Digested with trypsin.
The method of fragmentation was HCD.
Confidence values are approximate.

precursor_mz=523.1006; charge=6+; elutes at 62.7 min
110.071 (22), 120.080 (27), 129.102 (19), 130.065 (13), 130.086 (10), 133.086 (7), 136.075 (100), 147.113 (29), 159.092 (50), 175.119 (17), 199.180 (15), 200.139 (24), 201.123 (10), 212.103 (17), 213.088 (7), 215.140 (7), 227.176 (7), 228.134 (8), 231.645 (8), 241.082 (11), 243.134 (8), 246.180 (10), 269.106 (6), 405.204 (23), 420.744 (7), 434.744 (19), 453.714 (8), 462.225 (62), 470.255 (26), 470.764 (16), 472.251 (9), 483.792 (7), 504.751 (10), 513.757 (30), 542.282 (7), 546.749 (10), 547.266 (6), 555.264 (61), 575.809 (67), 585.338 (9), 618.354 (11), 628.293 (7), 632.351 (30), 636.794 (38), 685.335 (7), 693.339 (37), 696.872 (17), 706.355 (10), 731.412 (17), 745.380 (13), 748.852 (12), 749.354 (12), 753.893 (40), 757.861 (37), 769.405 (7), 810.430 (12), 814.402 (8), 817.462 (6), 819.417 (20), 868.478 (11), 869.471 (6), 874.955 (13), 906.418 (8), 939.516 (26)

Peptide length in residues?
A total of 25 residues.

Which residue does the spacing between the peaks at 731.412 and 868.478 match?
Here the gap is 137.066, a match for histidine (H) with its residue mass of 137.059.

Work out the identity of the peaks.
  175.119 y(1)
  405.204 y(6)^2+
  462.225 y(7)^2+
  555.264 y(8)^2+
  636.794 y(9)^2+
  693.339 y(10)^2+
  757.861 y(11)^2+
  814.402 y(12)^2+
  731.412 b(6)
  868.478 b(7)
  434.744 b(7)^2+
  939.516 b(8)
  575.809 b(10)^2+
  632.351 b(11)^2+
  696.872 b(12)^2+
  753.893 b(13)^2+
  810.430 b(14)^2+
  874.955 b(15)^2+
  542.282 y(4)-17
  906.418 y(7)-17
  453.714 y(7)-17^2+
  546.749 y(8)-17^2+
  748.852 y(11)-18^2+
  749.354 y(11)-17^2+
  745.380 b(13)-17^2+
  199.180 II-28 internal
  200.139 NL-28 internal
  212.103 PN internal
  215.140 LE-28 internal
  227.176 II internal
  228.134 NL internal
  243.134 LE internal
  110.071 imm. H
  136.075 imm. Y
  159.092 imm. W

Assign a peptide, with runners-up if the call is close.
1. YRGIIQHAPNLENIELYWNSYNNRR [99%]

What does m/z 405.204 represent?
Identity of m/z 405.204: y(6)^2+ - the last 6 residues (SYNNRR), charge 2+.

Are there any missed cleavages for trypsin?
The enzyme failed to cut after R2 and R24, giving a count of 2.